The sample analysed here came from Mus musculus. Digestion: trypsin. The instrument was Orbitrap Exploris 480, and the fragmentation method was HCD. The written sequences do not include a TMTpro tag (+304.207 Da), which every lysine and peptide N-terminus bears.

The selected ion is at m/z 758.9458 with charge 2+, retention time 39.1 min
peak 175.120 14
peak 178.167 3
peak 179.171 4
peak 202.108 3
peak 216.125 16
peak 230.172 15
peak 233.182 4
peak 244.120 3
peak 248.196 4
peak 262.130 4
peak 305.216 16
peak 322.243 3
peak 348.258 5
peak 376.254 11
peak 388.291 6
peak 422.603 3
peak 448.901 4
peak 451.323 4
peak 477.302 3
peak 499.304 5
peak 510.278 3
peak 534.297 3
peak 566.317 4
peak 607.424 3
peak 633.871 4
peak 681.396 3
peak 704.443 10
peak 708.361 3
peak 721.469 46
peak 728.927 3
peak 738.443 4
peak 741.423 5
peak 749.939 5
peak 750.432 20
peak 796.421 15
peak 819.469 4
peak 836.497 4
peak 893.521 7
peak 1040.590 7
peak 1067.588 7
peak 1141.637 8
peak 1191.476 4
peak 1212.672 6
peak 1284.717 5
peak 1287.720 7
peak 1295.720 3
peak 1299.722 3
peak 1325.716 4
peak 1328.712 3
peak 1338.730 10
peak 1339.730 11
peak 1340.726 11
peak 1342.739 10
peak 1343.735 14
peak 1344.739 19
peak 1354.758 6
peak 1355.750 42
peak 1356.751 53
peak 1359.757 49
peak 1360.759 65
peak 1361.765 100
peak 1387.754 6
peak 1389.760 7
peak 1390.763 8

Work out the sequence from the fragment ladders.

The neutral mass is 1515.877 Da for the 2+ precursor at m/z 758.9458.

Here is the y series, read from the C-terminus and starting from water plus a proton (19.018):
y1 175.120: +156.102 = R
y2 607.424: +432.304 = K(+304.21)
y3 721.469: +114.045 = N
y4 836.497: +115.028 = D
y5 893.521: +57.024 = G
y6 1040.590: +147.069 = F
y7 1141.637: +101.047 = T
Gap from the last y ion to MH+: 375.25 = A with the terminal +304.21

The b-ion series, read from the N-terminus, with a start of 1.007 (one proton):
b1 376.254: +375.247 = A with the terminal +304.21
b2 477.302: +101.048 = T
b4 681.396: +204.094 = perhaps F + G (order unknown)
b5 796.421: +115.025 = D
Remainder from the last b ion to MH+ minus water: 702.45 = a gap, left open

Spectrum assigned to ATFGDNKR (calc. 1515.865 Da).

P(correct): 0.99
Annotation: 175.120 -> y1; 607.424 -> y2; 721.469 -> y3; 836.497 -> y4; 893.521 -> y5; 1040.590 -> y6; 1141.637 -> y7; 376.254 -> b1; 477.302 -> b2; 681.396 -> b4; 796.421 -> b5; 704.443 -> y3-NH3; 819.469 -> y4-NH3; 348.258 -> a1; 749.939 -> prec-H2O++; 750.432 -> prec-NH3++; 305.216 -> intact tag